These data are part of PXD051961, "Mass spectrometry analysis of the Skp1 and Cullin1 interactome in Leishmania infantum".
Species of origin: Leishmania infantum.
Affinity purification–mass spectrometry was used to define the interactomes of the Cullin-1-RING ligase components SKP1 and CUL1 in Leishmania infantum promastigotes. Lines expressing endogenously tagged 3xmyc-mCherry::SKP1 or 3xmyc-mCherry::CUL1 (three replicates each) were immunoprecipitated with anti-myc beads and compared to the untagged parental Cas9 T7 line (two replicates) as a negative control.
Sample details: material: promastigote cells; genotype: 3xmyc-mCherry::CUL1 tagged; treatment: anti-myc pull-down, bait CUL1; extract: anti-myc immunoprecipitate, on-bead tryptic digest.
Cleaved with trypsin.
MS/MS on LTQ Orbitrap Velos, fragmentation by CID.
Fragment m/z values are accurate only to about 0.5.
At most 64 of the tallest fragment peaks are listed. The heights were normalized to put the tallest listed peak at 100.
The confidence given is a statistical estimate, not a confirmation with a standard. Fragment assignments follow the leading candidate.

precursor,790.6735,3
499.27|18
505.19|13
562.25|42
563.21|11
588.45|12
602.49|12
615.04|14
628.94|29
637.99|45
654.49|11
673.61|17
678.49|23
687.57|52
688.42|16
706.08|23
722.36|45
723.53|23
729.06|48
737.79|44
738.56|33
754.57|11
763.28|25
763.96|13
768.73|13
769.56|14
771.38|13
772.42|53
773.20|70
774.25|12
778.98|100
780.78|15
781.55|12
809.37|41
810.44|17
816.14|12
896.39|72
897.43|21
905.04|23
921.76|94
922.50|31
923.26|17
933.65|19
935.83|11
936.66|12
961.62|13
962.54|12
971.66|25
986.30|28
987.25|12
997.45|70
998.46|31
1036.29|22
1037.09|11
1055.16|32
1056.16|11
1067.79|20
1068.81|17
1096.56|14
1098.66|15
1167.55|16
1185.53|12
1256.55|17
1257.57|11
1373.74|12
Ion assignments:
499.27 y10++
505.19 y5
562.25 y6
563.21 y6 iso1
602.49 b11++
628.94 b12-H2O++
637.99 b12++
678.49 b13-H2O++
687.57 b13++
722.36 y7
723.53 y7 iso1
729.06 y21+++ or b14-H2O++
737.79 b14++
772.42 b15-H2O++
809.37 y8
810.44 y8 iso1
816.14 b16-H2O++
896.39 y9
897.43 y9 iso1
905.04 b17++
933.65 b18++
935.83 y18++
971.66 y19++
997.45 y10
998.46 y10 iso1
1036.29 y20++
1055.16 b21++
1096.56 y11
1098.66 b22++
1167.55 y12
1185.53 b11-H2O
1256.55 b12-H2O
1257.57 b12-H2O iso1
1373.74 b13
Plausible peptides:
1) EGLEAC[Carbamidomethyl]YSHGVAVTSSC[Carbamidomethyl]GGGESR (0.99)
Explained intensity: 58%
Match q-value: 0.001
Protein: Cullin-like_protein-like_protein (LINF_240029100, A0A6L0XQK8)
Residues: 368-390
Taxon: Leishmania infantum